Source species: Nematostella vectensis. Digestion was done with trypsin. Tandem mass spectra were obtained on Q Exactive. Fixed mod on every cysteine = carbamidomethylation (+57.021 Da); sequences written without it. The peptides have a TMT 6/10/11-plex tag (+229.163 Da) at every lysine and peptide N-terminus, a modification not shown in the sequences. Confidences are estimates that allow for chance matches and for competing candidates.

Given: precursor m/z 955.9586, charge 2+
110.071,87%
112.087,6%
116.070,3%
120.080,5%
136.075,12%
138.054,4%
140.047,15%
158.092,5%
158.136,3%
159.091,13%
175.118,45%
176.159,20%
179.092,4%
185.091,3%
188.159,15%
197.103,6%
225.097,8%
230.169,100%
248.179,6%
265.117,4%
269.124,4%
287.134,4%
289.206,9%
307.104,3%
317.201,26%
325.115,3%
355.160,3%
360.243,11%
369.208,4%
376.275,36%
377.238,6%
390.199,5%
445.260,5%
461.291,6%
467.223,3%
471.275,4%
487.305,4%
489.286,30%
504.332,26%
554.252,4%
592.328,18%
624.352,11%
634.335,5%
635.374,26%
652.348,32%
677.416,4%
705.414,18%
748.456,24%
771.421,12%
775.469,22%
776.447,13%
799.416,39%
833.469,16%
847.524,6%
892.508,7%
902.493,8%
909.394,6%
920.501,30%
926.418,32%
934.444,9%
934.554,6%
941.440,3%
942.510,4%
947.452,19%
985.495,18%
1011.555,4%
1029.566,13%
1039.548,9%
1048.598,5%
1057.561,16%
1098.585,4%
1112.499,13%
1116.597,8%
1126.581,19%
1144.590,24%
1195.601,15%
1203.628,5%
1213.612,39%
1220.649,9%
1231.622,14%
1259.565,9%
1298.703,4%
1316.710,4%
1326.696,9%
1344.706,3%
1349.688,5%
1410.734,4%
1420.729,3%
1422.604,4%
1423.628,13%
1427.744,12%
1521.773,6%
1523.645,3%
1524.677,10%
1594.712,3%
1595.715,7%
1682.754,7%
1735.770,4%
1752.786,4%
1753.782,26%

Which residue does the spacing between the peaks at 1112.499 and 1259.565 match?
They sit 147.066 apart, and that matches phenylalanine (F) (residue mass 147.068).

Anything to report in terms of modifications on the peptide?
No, there is none to report.

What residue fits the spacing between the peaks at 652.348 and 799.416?
The separation is 147.068, consistent with phenylalanine (F) at residue mass 147.068.

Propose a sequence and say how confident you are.
SATYFWPSSTSYER - almost certain

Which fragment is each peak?
230.169: tag ion | 175.118: y1 | 799.416: b5 | 926.418: y8 | 652.348: b4 | 489.286: b3 | 317.201: b1 | 985.495: b6 | 159.091: immonium W | 1112.499: y9 | 136.075: immonium Y | 771.421: a5 | 624.352: a4 | 360.243: a2 | 1259.565: y10 | 289.206: a1 | 461.291: a3 | 112.087: immonium R-NH3 | 909.394: y8-NH3 | 158.092: y1-NH3 | 634.335: b4-H2O | 120.080: immonium F | 471.275: b3-H2O | 554.252: y4 | 287.134: y2-NH3 | 467.223: y3 | 1594.712: y13

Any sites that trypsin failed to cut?
The peptide contains none.

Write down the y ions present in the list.
y1, y3, y4, y8, y9, y10 and y13.

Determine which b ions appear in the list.
b1, b3, b4, b5 and b6.